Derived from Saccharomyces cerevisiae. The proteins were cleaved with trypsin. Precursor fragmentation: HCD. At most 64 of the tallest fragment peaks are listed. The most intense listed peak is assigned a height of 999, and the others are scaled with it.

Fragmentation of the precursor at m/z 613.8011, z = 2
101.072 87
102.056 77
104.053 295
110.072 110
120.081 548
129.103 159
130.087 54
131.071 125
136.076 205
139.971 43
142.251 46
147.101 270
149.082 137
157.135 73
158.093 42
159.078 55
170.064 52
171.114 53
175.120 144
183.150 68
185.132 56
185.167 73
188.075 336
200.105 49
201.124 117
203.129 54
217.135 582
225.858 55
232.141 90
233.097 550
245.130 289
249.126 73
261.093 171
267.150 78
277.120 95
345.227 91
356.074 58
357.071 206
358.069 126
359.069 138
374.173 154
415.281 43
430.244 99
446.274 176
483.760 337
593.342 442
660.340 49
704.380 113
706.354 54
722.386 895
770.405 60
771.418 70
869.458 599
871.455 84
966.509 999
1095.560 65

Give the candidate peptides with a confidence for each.
MEPFEFTLGR
Match probability: 0.99

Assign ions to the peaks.
imm(E) 102.056 | imm(M) 104.053 | imm(F) 120.081 | y1-NH3 158.093 | int LG 171.114 | y1 175.120 | int PF-CO 217.135 | y2 232.141 | a2 233.097 | int PF 245.130 | int FT 249.126 | b2 261.093 | int FE 277.120 | y3 345.227 | int EPF 374.173 | y4 446.274 | y8++ 483.760 | y5 593.342 | y6-H2O 704.380 | y6 722.386 | y7 869.458 | y8 966.509 | y9 1095.560

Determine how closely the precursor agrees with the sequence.
That is an error of +6.1 ppm, since the calculated m/z is 613.7973.